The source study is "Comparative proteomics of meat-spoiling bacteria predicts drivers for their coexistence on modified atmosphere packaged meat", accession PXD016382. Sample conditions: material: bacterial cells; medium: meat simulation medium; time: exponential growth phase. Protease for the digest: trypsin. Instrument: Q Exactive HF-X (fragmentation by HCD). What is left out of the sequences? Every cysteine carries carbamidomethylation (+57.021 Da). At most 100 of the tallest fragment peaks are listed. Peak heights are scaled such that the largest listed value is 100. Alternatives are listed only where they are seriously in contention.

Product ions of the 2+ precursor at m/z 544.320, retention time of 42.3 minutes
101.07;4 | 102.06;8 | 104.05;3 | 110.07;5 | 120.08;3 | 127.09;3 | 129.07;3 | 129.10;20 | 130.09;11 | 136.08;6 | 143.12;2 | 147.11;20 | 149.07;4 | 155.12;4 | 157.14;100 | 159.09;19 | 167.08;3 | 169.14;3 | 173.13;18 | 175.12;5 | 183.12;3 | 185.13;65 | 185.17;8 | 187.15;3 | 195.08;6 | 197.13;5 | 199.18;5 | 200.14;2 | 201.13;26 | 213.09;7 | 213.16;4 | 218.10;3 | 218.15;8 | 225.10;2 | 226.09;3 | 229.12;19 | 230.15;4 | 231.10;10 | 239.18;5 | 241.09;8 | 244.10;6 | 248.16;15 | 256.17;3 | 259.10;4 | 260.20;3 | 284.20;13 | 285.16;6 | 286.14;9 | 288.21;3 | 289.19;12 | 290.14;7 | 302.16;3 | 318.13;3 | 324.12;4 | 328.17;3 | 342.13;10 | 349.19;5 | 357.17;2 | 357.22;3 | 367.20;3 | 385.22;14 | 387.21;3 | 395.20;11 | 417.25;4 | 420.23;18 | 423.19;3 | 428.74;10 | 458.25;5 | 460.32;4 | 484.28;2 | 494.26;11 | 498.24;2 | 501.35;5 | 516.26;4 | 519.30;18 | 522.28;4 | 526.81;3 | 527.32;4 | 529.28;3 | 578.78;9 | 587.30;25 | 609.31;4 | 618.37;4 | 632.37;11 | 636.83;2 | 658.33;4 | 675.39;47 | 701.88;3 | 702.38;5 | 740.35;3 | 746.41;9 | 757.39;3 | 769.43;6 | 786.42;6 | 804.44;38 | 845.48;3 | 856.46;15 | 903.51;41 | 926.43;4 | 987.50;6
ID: AIVEGVVMAAK (confidence 99%)
Calculated mass: 1086.6107 Da | Share of listed intensity explained: 56% | Cleavages seen: 9 of 10 | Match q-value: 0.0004 | Source protein: Phosphate acyltransferase (plsX, A0AAW8R9F9) | Taxon: Carnobacterium divergens | Order taken from the database: A1-I2
What each peak is:
  157.14 a2
  185.13 b2
  675.39 y7
  903.51 y9
  804.44 y8
  201.13 y2-NH3
  129.10 y1-H2O
  147.11 y1
  229.12 internal VE
  420.23 y4
  519.30 y5
  385.22 internal VEGV
  284.20 b3
  289.19 y3
  130.09 y1-NH3
  286.14 internal VEG
  185.17 internal IV-CO
  102.06 immonium E
  218.15 y2
  786.42 y8-H2O
  213.16 internal IV
  618.37 y6
  256.17 internal GVV
  387.21 internal GVVM
  302.16 internal VMA
  104.05 immonium M
  200.14 y2-H2O
Looks chimeric with: EETVWMSHGDLVTK/3 at m/z 544.60, with y2 248.16, b2 259.10, y4 460.32, y6 632.37, y7 769.43, y8 856.46, y9 987.50